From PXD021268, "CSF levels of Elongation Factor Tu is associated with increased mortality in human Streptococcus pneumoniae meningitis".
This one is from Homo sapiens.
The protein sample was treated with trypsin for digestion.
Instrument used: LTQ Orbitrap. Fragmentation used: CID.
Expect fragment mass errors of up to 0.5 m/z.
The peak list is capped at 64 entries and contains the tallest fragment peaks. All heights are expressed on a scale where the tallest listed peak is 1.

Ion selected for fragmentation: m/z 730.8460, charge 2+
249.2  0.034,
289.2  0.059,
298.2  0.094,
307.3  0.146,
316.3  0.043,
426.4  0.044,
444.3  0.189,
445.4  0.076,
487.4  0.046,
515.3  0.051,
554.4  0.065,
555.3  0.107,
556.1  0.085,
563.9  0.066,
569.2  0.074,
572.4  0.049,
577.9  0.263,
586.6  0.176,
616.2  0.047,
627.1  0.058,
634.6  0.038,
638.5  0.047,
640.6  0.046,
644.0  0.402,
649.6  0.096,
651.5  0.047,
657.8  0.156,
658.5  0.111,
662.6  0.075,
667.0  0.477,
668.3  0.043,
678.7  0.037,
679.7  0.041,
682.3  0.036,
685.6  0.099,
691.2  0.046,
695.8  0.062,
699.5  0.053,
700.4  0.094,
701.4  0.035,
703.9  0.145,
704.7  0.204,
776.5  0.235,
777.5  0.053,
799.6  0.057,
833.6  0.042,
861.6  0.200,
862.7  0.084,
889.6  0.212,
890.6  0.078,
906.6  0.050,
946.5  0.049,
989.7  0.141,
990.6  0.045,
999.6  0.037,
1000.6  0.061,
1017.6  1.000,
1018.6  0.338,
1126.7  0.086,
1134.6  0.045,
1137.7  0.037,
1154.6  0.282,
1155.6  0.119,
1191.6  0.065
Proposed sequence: RLGM[Carbamidomethyl]FNIQHC[Carbamidomethyl]K, tentative, 50%; alternatively [Carbamidomethyl]-RLGMFNIQHC[Carbamidomethyl]K, tentative, 40%
These differ only in where the modification sits.
Source protein: Alpha-1-antitrypsin (SERPINA1, P01009) | Residues: 247-257
Peak assignments, assuming the first: y2-H2O (289.2), y2 (307.3), y3 (444.3), y3 iso1 (445.4), a4 (487.4), b4 (515.3), y4-H2O (554.4), y4-NH3 (555.3), y4 (572.4), b9(2+) (577.9), b5 (662.6), y5 (685.6), b6 (776.5), b6 iso1 (777.5), y6 (799.6), a7 (861.6), b7 (889.6), b7 iso1 (890.6), y7 (946.5), a8 (989.7), b8-H2O (999.6), b8-NH3 (1000.6), b8 (1017.6), b8 iso1 (1018.6), a9 (1126.7), y8 (1134.6), b9-NH3 (1137.7), b9 (1154.6), b9 iso1 (1155.6), y9 (1191.6)